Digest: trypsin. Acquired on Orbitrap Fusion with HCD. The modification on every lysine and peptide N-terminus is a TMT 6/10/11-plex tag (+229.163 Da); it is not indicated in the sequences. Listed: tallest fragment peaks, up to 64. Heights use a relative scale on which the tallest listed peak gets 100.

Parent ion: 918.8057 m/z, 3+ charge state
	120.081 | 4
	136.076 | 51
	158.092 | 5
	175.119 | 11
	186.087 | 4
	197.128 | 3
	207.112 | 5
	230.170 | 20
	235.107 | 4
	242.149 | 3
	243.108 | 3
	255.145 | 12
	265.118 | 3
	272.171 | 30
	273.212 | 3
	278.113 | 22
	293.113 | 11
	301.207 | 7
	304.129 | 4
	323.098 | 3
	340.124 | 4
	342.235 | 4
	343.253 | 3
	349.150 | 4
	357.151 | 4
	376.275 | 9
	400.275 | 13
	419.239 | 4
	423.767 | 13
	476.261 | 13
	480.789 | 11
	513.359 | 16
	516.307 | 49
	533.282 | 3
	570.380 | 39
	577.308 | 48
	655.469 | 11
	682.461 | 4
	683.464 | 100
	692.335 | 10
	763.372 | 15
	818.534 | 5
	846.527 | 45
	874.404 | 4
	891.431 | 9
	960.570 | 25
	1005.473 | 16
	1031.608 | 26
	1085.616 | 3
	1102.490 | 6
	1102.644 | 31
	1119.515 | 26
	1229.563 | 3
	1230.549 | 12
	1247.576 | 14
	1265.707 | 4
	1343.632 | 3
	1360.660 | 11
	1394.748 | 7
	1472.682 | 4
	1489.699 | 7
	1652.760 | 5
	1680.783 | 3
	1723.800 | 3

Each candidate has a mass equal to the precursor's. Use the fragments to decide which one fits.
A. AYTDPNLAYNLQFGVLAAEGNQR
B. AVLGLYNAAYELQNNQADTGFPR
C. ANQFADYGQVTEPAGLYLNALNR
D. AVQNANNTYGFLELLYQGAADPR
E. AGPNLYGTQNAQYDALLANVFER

B: AVLGLYNAAYELQNNQADTGFPR.

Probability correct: 0.99
What each peak is:
- 120.08: imm F
- 136.08: imm Y
- 158.09: y1-NH3
- 175.12: y1
- 186.09: int NA
- 207.11: int AY-CO
- 230.17: tag ion
- 235.11: int AY
- 242.15: int LQ
- 243.11: int QN
- 255.15: y2-NH3
- 265.12: int YE-CO
- 272.17: y2
- 273.21: a1
- 278.11: int YN
- 293.11: int YE
- 301.21: b1
- 349.15: int YNA
- 357.15: int QNN
- 400.28: b2
- 419.24: y3
- 476.26: y4
- 513.36: b3
- 570.38: b4
- 577.31: y5
- 655.47: a5
- 683.46: b5
- 692.34: y6
- 763.37: y7
- 818.53: a6
- 846.53: b6
- 874.40: y8-NH3
- 891.43: y8
- 960.57: b7
- 1005.47: y9
- 1031.61: b8
- 1085.62: b9-NH3
- 1102.49: y10-NH3
- 1102.64: b9
- 1119.52: y10
- 1229.56: y11-H2O
- 1230.55: y11-NH3
- 1247.58: y11
- 1265.71: b10
- 1343.63: y12-NH3
- 1360.66: y12
- 1394.75: b11
- 1472.68: y13-NH3
- 1489.70: y13
- 1652.76: y14
- 1723.80: y15